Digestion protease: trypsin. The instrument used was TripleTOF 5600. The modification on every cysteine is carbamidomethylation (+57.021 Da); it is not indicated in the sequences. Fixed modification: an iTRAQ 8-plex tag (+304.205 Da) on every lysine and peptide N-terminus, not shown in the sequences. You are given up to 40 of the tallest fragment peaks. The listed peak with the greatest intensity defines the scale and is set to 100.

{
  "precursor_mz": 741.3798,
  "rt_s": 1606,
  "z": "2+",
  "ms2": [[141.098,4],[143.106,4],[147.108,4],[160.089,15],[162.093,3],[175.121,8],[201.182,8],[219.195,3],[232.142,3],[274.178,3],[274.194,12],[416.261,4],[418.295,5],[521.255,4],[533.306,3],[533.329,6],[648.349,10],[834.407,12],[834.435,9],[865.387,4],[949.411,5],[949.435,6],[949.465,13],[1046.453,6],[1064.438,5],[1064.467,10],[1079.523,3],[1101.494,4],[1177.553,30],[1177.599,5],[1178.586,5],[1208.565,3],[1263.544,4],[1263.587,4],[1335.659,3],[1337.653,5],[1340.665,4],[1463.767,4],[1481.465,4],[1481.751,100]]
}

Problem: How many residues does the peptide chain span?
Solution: A total of 10 residues.

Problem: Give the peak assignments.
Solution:
ion	m/z
y1	175.121
y7	834.407
y8	949.435
y9	1064.467
b1	418.295
b2	533.329
b3	648.349
b5	865.387
b7	1079.523
b8	1208.565
y9-H2O	1046.453
parent	1481.751

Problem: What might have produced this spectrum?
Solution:
1. LDDCGLTEVR (prob. 99%)